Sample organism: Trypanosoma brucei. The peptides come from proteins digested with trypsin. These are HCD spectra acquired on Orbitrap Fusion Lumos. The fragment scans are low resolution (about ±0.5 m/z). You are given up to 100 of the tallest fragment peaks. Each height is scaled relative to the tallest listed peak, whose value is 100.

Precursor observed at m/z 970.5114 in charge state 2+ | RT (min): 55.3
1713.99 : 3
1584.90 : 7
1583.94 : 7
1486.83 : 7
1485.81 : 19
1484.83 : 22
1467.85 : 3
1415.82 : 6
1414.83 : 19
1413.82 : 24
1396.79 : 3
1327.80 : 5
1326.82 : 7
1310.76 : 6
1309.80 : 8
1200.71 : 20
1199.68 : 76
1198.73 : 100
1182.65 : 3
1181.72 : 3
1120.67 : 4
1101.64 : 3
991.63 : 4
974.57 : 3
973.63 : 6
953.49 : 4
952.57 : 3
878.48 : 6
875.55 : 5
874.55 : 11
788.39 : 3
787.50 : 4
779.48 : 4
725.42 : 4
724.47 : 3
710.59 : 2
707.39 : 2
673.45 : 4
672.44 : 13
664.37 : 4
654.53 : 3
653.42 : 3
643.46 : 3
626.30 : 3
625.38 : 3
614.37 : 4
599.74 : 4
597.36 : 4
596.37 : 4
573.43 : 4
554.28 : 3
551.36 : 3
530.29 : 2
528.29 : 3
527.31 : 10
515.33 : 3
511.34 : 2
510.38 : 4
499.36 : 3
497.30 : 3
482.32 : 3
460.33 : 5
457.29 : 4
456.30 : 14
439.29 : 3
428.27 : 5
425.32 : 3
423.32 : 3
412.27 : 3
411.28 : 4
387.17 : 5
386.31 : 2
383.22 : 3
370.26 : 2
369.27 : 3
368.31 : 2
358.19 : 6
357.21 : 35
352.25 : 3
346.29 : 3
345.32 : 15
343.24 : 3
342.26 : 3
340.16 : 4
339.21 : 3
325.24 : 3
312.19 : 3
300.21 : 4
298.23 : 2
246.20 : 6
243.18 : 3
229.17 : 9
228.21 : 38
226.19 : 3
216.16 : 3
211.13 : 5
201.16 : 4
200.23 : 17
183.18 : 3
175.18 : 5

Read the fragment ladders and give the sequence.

The precursor appears at m/z 970.5114 with charge 2+; its neutral mass is 1939.008 Da.

Reading the y ions from the C-terminus, with water plus a proton (19.018) as the start:
y1 175.18: +156.16 = R
y2 246.20: +71.02 = A
y3 345.32: +99.12 = V
y4 460.33: +115.01 = D
y5 573.43: +113.10 = L/I
y6 672.44: +99.01 = V
y7 787.50: +115.06 = D
y8 874.55: +87.05 = S
y9 973.63: +99.08 = V
y10 1101.64: +128.01 = K/Q
y11 1198.73: +97.09 = P
y12 1326.82: +128.09 = K/Q
y13 1413.82: +87.00 = S
y14 1484.83: +71.01 = A
y15 1583.94: +99.11 = V
What remains between the final y ion and the whole peptide (MH+)? 356.08 = a gap of unknown composition

The b ions, taken from the N-terminus, build up from a proton (1.007):
b2 228.21: +227.20 = a gap that may be A + R, or K/Q + V, or L/I + N (this step gives no order)
b3 357.21: +129.00 = E
b4 456.30: +99.09 = V
b5 527.31: +71.01 = A
b6 614.37: +87.06 = S

Together the steps give (227.20 Da)EVAS(K/Q)P(K/Q)VSDVLDVAR, with each open stretch written as its mass. Each L may be isoleucine.

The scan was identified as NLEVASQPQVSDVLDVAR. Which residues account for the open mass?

227.20: NL, 227.127 by calculation
Peptide mass: 1939.001 Da (calculated).

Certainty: 0.99
Fragment ions:
- 1198.73: y11
- 1199.68: y11 isotope
- 228.21: b2
- 357.21: b3
- 1413.82: y13
- 1484.83: y14
- 1414.83: y13 isotope
- 1485.81: y14 isotope
- 200.23: a2
- 345.32: y3
- 456.30: b4
- 672.44: y6
- 874.55: y8
- 527.31: b5
- 1309.80: y12-17
- 1326.82: y12
- 1583.94: y15
- 1584.90: y15 isotope
- 246.20: y2
- 358.19: b3 isotope
- 1310.76: y12-17 isotope
- 973.63: y9
- 1327.80: y12 isotope
- 875.55: y8 isotope
- 175.18: y1
- 428.27: a4
- 460.33: y4
- 211.13: b2-17
- 510.38: b5-17
- 614.37: b6
- 573.43: y5
- 596.37: b6-18
- 457.29: b4 isotope
- 673.45: y6 isotope
- 787.50: y7
- 340.16: b3-17
- 725.42: b7-17
- 654.53: y6-18
- 499.36: a5
- 439.29: b4-17
- 1101.64: y10
- 1467.85: y14-17
- 528.29: b5 isotope
- 551.36: y10(2+)
- 974.57: y9 isotope
- 1396.79: y13-17
- 1181.72: y11-17
- 724.47: b7-18
- 339.21: b3-18
- 707.39: y13(2+)